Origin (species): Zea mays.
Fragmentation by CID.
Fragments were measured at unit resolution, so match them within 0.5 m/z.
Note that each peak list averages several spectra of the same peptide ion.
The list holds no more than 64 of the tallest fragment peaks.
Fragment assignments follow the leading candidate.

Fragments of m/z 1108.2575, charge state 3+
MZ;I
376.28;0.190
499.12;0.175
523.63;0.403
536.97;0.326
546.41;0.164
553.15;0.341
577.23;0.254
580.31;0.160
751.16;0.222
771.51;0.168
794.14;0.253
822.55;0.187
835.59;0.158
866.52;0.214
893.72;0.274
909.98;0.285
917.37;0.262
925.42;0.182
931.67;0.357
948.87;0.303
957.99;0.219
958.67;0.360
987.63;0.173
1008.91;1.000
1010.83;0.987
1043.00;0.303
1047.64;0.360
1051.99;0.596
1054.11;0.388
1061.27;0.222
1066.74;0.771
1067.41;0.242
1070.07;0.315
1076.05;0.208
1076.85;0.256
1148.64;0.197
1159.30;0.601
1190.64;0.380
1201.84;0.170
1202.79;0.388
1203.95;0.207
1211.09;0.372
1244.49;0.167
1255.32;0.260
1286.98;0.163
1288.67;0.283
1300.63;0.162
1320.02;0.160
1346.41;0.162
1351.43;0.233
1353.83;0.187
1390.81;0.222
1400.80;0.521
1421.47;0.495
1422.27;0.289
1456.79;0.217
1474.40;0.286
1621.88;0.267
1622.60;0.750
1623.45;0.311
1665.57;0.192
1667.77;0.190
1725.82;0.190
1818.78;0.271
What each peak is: 376.28 (y1); 523.63 (y2); 553.15 (b2); 822.55 (y5); 835.59 (b5); 893.72 (y6); 909.98 (b14^2); 957.99 (b15-18^2); 1010.83 (b16^2); 1047.64 (b7); 1051.99 (b17-18^2); 1061.27 (b17^2); 1159.30 (b19^2); 1202.79 (y9); 1203.95 (y9 M+1); 1286.98 (b22^2); 1351.43 (b23^2); 1390.81 (y11); 1400.80 (b24^2); 1456.79 (y25-18^2); 1474.40 (b25^2); 1622.60 (b12); 1623.45 (b12 M+1); 1818.78 (b14)
Top hit: [TMT6plex]-YC[Carbamidomethyl]PNALVNM[Oxidation]ISNPVNSTVPIAAEVFK[TMT6plex] (very strong, 99%)
Elemental formula: C143[13C]8H242N34[15N]2O43S2
Calculated mass: 3321.7507 Da
Intensity explained: 43%
Bond coverage: 15 of 25
Order not fixed by the main ion series: Y1-C2, P3-A5, L6-V7, N8-N12, P13-V14, V18-P19